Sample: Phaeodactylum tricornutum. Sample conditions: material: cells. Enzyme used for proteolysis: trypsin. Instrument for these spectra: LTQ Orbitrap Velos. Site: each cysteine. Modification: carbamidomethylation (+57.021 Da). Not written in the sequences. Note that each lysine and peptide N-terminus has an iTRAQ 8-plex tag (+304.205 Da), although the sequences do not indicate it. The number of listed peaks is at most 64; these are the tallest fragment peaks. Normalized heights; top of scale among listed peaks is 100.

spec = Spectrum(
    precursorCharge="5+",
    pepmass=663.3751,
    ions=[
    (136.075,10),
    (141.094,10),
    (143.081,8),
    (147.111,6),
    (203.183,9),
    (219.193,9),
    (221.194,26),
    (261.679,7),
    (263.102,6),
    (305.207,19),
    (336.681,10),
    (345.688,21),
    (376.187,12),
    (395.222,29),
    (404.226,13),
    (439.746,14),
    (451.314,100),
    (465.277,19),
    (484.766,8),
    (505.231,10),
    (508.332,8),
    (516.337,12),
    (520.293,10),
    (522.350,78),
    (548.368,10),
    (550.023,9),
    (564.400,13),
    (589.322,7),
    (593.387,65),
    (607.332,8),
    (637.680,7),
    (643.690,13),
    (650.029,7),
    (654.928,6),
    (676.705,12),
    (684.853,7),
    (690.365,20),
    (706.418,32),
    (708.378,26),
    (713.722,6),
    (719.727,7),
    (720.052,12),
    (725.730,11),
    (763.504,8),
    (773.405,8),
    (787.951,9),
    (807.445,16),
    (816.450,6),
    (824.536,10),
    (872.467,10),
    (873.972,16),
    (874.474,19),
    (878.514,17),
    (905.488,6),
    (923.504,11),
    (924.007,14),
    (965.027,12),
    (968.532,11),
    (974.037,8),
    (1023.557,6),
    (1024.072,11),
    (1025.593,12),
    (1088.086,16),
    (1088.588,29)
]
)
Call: SAGSTVATKYGDVTVELFDVAAAK
Match confidence: 0.99
Formula: C127[13C]21H242N35[15N]3O46
Error: +0.3 ppm
Intensity explained: 59%
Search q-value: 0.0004
Protein: Semialdehyde dehydrogenase NAD-binding domain-containing protein (PTTT1_LOCUS46157, A0A8J9TLB1)
Observed mass: 3311.839 Da
Peak labels: immonium Y at 136.08; int. AA at 143.08; y2^2+ at 261.68; int. FD at 263.10; y1 at 451.31; b3 at 520.29; y2 at 522.35; b4-H2O at 589.32; y3 at 593.39; b4 at 607.33; b5-H2O at 690.37; b9^2+ at 706.42; b5 at 708.38; y5 at 763.50; b10^2+ at 787.95; b6 at 807.45; b11^2+ at 816.45; b12^2+ at 873.97; b12^2+ iso1 at 874.47; y6 at 878.51; b13^2+ at 923.50; b13^2+ iso1 at 924.01; b14-H2O^2+ at 965.03; b14^2+ at 974.04; b15^2+ at 1023.56; y7 at 1025.59; b16^2+ at 1088.09; b16^2+ iso1 at 1088.59